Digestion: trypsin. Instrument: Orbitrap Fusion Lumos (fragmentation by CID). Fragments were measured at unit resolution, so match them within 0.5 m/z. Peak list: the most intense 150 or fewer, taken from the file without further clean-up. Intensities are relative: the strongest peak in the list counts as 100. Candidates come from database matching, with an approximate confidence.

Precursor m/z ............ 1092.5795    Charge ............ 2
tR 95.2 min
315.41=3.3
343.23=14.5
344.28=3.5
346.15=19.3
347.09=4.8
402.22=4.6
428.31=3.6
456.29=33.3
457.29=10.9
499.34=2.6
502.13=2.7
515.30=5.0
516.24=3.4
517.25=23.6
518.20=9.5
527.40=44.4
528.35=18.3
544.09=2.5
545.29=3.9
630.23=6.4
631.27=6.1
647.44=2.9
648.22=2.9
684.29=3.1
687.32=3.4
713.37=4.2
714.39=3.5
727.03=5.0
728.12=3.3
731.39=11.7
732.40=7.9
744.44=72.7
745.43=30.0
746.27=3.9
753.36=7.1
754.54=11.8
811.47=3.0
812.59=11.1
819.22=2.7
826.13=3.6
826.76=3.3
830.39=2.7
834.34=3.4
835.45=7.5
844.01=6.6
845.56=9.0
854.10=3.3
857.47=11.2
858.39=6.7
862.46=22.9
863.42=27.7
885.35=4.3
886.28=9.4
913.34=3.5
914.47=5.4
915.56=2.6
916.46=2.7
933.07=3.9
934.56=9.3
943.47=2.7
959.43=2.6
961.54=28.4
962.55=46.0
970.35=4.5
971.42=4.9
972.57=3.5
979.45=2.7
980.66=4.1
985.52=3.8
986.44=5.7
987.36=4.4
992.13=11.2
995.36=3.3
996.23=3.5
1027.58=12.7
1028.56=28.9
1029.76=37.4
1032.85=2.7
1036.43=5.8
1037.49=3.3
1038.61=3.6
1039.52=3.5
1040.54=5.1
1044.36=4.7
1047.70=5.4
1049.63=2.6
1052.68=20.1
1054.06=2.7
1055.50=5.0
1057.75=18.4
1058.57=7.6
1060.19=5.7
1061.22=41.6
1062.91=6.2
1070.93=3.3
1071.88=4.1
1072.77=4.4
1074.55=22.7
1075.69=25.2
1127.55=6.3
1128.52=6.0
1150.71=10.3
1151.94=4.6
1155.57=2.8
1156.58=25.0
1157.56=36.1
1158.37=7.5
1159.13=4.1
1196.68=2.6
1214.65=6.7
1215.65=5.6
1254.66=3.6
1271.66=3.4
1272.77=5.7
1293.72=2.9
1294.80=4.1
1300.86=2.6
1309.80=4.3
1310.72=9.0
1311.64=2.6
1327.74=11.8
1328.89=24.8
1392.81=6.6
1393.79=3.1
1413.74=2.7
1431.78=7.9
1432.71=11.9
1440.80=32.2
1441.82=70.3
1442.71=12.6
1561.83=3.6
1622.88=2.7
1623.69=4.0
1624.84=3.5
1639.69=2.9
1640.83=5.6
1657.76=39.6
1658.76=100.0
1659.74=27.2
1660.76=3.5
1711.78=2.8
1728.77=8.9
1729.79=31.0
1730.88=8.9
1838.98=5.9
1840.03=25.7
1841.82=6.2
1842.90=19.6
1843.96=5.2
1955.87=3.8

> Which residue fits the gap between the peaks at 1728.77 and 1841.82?
Gap of 113.05 observed, consistent with residue mass 113.08 for leucine or isoleucine (L/I).

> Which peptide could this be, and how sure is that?
[+229.1629]-LLAPEC[+57.0215]DVSLIPSVDGGGR (0.99)

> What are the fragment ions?
346.15: y_4
647.44: y_7
744.44: y_8
857.47: y_9
1057.75: y_11
1156.58: y_12
1271.66: y_13
1431.78: y_14
1657.76: y_16
1728.77: y_17
1841.82: y_18
343.23: b_1
456.29: b_2
527.40: b_3
1028.56: b_7
1127.55: b_8
1214.65: b_9
1327.74: b_10
1440.80: b_11
1838.98: b_15
1040.54: y_11-17
1254.66: y_13-17
1413.74: y_14-18
1639.69: y_16-18
1640.83: y_16-17
1711.78: y_17-17
1196.68: b_9-18
1309.80: b_10-18
428.31: a_2
499.34: a_3
457.29: b_2 13C
528.35: b_3 13C
745.43: y_8 13C
858.39: y_9 13C
1058.57: y_11 13C
1215.65: b_9 13C

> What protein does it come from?
Hexokinase-3 (HK3, P52790), residues 446 to 464.

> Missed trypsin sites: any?
No site was missed.